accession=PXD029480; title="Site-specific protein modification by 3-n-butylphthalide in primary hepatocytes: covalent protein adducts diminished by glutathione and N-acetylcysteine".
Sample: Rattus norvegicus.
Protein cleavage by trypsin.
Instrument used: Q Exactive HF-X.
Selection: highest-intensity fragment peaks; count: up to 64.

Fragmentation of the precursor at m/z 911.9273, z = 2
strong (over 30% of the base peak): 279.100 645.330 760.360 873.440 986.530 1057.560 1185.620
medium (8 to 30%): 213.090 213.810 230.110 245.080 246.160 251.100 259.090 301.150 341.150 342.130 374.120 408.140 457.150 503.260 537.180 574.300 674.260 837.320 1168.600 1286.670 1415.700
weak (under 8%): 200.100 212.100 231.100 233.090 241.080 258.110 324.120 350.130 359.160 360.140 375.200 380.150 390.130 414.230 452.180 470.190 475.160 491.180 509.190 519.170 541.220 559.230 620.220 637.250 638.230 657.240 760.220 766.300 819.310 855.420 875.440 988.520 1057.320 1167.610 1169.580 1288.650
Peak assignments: 241.080 [internal EE-H2O] | 246.160 [y2] | 251.100 [a2] | 258.110 [internal QE] | 259.090 [internal EE] | 279.100 [b2] | 301.150 [internal TQA] | 342.130 [internal EET-H2O] | 360.140 [internal EET] | 374.120 [internal DEE] | 375.200 [y3] | 380.150 [a3] | 390.130 [b3-H2O] | 408.140 [b3] | 503.260 [y4] | 509.190 [a4] | 519.170 [b4-H2O] | 537.180 [b4] | 574.300 [y5] | 620.220 [b5-H2O] | 638.230 [b5] | 645.330 [y6] | 760.360 [y7] | 766.300 [b6] | 819.310 [b7-H2O] | 837.320 [b7] | 855.420 [y8-H2O] | 873.440 [y8] | 986.530 [y9] | 1057.560 [y10] | 1167.610 [y11-H2O] | 1168.600 [y11-NH3] | 1185.620 [y11] | 1286.670 [y12] | 1415.700 [y13]
Plausible peptides:
* YDEETQAIIDAAQEAR, probability 99%
Modified residues: none
Molecular formula: C76H119N21O31
Theoretical neutral mass: 1821.8381 Da
Cleavages seen: 13 of 15
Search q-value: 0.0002
Protein: Glucosidase 2 subunit beta (Prkcsh, F7EM53)
Location: 356-371
Taxon: Rattus norvegicus
Observed mass: 1821.840 Da
Cleavage: one end was not made by the enzyme